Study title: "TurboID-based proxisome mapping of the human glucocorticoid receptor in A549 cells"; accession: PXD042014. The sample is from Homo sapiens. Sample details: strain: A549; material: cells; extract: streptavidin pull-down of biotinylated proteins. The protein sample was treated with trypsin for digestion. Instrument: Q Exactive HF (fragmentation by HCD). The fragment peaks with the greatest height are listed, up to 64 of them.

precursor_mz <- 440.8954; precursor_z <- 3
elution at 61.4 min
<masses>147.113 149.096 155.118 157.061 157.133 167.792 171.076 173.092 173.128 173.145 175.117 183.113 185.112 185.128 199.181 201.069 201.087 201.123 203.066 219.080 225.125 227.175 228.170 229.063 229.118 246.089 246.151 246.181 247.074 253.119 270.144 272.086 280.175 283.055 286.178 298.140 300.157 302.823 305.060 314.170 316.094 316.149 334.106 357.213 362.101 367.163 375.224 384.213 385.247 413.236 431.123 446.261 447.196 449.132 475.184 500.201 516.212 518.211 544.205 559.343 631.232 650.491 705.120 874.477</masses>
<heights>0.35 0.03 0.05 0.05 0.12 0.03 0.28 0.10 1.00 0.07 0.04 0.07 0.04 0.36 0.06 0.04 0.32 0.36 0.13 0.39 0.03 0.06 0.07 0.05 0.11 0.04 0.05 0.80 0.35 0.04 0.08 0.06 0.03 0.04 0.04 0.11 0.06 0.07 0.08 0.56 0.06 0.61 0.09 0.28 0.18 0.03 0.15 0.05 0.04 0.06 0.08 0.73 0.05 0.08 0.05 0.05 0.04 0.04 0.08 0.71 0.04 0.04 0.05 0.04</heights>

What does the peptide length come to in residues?
Number of residues: 12.

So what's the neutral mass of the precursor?
In daltons, 1319.664, from (m/z − 1.00728) × 3.

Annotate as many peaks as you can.
147.113 y1 | 246.181 y2 | 375.224 y3 | 446.261 y4 | 559.343 y5 | 280.175 y5^2 | 201.123 b2 | 316.149 b3 | 228.170 y2-18 | 357.213 y3-18 | 183.113 b2-18 | 298.140 b3-18 | 544.205 b5-18 | 631.232 b6-18 | 173.128 a2 | 157.133 int. IA-28 | 173.092 int. AE-28 | 185.128 int. IA | 199.181 int. II-28 | 201.087 int. AE | 203.066 int. DS | 219.080 int. DM-28 | 227.175 int. II | 229.118 int. LD | 247.074 int. DM | 300.157 int. AEV | 314.170 int. IAE | 316.094 int. MDS-18 | 334.106 int. MDS | 362.101 int. DMD | 385.247 int. SIIA | 413.236 int. IAEV | 449.132 int. DMDS | 475.184 int. LDMD

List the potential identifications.
SLDMDSIIAEVK, secure, 99%

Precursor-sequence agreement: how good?
By calculation the m/z is 440.8954, which means an error of +0.1 ppm.